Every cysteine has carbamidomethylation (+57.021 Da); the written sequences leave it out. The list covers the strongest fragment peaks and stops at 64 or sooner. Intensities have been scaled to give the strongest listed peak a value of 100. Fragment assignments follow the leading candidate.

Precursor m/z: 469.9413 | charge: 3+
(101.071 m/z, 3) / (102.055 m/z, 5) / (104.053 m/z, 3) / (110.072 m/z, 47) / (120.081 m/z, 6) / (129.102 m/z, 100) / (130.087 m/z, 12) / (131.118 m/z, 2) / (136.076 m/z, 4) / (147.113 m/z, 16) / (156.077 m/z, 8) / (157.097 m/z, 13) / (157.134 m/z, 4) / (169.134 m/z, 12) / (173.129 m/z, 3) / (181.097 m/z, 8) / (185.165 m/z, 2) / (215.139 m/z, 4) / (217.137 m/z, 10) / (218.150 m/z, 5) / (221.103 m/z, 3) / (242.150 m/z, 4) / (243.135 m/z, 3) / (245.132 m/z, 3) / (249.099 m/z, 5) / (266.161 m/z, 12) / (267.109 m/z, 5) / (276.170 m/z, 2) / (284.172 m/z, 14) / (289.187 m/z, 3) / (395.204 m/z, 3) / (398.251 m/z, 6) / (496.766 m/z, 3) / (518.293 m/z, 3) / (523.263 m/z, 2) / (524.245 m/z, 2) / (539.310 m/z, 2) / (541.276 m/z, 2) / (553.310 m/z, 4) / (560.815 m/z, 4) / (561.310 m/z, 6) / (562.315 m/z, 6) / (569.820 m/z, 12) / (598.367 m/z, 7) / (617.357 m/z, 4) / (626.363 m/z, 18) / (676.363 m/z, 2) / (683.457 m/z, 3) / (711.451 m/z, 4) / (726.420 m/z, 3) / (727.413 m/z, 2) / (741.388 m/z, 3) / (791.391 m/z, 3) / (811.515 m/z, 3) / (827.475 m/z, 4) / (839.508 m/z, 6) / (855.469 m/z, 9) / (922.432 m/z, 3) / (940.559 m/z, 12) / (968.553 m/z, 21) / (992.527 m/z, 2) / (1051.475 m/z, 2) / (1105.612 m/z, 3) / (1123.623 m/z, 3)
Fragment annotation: 101.07 = Q immonium, 102.06 = E immonium, 110.07 = H immonium, 129.10 = a2, 130.09 = y1-17, 147.11 = y1, 157.10 = b2, 242.15 = internal IQ, 249.10 = internal EH-18, 266.16 = y2-18, 267.11 = internal EH, 284.17 = y2, 395.20 = y3-18, 398.25 = internal IQR, 523.26 = y4-18, 524.25 = y4-17, 541.28 = y4, 560.82 = y9-18^2+, 561.31 = y9-17^2+, 569.82 = y9^2+, 617.36 = y10-18^2+, 626.36 = y10^2+, 741.39 = y6
Likeliest peptide: GVIQRLSLQEHK (secure)
Modified residues: none
Calculated mass: 1406.7994 Da
Precursor neutral mass: 1406.802 Da

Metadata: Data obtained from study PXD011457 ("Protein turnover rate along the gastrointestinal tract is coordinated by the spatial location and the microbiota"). The sample was obtained from Mus musculus. Recorded for this sample: fraction: SAX fraction pH 11. The protein sample was treated with trypsin for digestion. These are HCD spectra.